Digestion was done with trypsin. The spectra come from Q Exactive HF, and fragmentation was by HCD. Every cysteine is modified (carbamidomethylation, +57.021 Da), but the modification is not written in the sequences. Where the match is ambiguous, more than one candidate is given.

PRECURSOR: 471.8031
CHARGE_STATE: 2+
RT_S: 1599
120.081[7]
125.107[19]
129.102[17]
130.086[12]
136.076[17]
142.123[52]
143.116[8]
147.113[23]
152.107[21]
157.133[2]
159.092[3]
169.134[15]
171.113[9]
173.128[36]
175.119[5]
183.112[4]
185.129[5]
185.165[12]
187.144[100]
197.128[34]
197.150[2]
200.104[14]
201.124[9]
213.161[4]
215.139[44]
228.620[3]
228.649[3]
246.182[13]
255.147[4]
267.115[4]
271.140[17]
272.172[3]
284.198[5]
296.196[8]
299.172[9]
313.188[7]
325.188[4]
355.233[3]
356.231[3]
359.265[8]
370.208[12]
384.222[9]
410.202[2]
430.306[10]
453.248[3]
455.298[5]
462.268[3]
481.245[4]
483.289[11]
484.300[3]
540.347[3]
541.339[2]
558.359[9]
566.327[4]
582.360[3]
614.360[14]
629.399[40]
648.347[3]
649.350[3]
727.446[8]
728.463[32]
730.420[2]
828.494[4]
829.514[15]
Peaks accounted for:
147.11	y1
246.18	y2
359.27	y3
430.31	y4
558.36	y5
629.40	y6
728.46	y7
829.51	y8
215.14	b2
129.10	y1-H2O
130.09	y1-NH3
541.34	y5-NH3
197.13	b2-H2O
296.20	b3-H2O
566.33	b6-H2O
187.14	a2
157.13	int. AL-CO
171.11	int. VA
173.13	int. TV-CO
183.11	int. TV-H2O
185.13	int. AL
185.17	int. LV-CO
200.10	int. AQ
201.12	int. TV
213.16	int. LV
271.14	int. AQA
284.20	int. ALV
299.17	int. VAQ
313.19	int. QAL
370.21	int. VAQA
384.22	int. AQAL
Peptide call: LTVAQALVK
Estimated probability: 0.99
Mods: none | Molecular formula: C43H79N11O12 | Mass error: +0.7 ppm | Intensity explained: 68% | Cleavages seen: 8 of 8 | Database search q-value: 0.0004 | Residues the ladder does not order: none